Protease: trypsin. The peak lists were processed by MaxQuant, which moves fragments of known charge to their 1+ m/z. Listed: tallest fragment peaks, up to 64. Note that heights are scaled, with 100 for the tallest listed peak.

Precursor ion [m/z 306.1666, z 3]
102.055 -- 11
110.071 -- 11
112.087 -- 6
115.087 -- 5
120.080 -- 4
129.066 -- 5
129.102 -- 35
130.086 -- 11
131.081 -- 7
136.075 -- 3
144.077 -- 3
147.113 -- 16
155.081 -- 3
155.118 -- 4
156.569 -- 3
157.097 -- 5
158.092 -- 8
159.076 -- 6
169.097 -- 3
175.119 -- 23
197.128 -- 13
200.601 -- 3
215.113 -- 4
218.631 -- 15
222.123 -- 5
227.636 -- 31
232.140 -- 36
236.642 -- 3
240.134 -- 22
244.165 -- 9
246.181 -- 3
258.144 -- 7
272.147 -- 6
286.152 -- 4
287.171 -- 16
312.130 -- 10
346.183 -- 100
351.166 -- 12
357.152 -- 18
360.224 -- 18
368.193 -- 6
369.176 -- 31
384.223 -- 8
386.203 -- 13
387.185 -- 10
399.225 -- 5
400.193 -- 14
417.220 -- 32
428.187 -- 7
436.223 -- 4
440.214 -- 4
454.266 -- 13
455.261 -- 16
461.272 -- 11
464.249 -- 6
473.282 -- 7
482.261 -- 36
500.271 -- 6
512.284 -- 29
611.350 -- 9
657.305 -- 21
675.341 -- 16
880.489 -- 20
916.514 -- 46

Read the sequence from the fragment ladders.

Converting the precursor at m/z 306.1666 (3+) to neutral mass gives 915.478 Da.

From the C-terminus, the y series, with water plus one proton (19.018) as its origin:
y1 175.119: +156.101 = R
y2 232.140: +57.021 = G
y3 346.183: +114.043 = N
y4 417.220: +71.037 = A
Last y -> MH+ (whole peptide): 499.27 = a gap, not read here

From the N-terminus, the b series, with one proton (1.007) as its origin:
b2 258.144: +257.137 = a gap consistent with E + K, or R + T
b3 387.185: +129.041 = E
b4 500.271: +113.086 = L/I

What the steps support is (257.137 Da)ELANGR; they leave the rest open. Read L as L or I.

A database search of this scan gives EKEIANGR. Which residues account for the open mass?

- EK: calculated 257.138, observed 257.137
Whole peptide: calculated 915.477 Da, measured 915.478.

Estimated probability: 99%
Interpreted peaks: a1+ 102.055; R-NH3 immonium 112.087; y1-NH3+ 158.092; y1+ 175.119; y4-NH3++ 200.601; y2-NH3+ 215.113; y2+ 232.140; b2-H2O+ 240.134; b2+ 258.144; y3+ 346.183; b3-H2O+ 369.176; b3+ 387.185; y4-NH3+ 400.193; y4+ 417.220; b4-H2O+ 482.261; b4+ 500.271